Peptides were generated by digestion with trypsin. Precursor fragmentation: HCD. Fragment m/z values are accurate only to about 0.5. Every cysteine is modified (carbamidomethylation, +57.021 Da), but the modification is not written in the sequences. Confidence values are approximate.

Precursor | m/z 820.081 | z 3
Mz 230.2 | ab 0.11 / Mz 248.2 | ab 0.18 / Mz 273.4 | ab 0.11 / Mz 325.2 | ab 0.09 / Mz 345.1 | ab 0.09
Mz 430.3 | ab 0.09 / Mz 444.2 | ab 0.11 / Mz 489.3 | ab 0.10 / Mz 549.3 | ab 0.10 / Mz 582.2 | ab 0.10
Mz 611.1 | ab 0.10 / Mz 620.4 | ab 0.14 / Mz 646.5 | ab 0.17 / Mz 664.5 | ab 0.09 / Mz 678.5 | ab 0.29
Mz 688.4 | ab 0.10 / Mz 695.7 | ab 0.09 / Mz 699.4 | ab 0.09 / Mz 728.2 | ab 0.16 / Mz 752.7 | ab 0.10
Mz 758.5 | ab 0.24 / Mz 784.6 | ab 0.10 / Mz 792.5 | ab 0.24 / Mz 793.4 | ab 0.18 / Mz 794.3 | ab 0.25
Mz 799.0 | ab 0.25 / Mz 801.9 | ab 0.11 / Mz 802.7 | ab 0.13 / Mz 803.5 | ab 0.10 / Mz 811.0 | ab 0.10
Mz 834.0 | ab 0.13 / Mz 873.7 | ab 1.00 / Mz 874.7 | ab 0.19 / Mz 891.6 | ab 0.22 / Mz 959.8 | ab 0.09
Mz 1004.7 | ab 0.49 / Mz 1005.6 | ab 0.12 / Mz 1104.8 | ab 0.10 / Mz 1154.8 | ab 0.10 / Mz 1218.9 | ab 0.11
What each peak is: y2 +TK at 248.2, y6 at 620.4, y8 +GD at 792.5, y9 +V at 891.6, y10 +L at 1004.7, b6 at 758.5, b7 +D at 873.7, b10 +PTM[Oxidation] at 1218.9, b11(2+) +H at 678.5, b12(2+) +V at 728.2, b14(2+) +LV at 834.0, y2-H2O at 230.2, b13(2+) or y15-H2O(2+) at 784.6, b7 M+1 at 874.7, y10 M+1 at 1005.6
Candidate peptides:
* RVEYPIDPTM[Oxidation]HVLVGDGSEVTK [90%]
PTMs: oxidation on M10 | Theoretical neutral mass: 2457.2210 Da | Cleavages seen: 9 of 21 | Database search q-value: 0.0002 | Precursor neutral mass: 2457.221 Da | Order taken from the database: R1-I6, P8-M10, G15-D16, G17-V20, T21-K22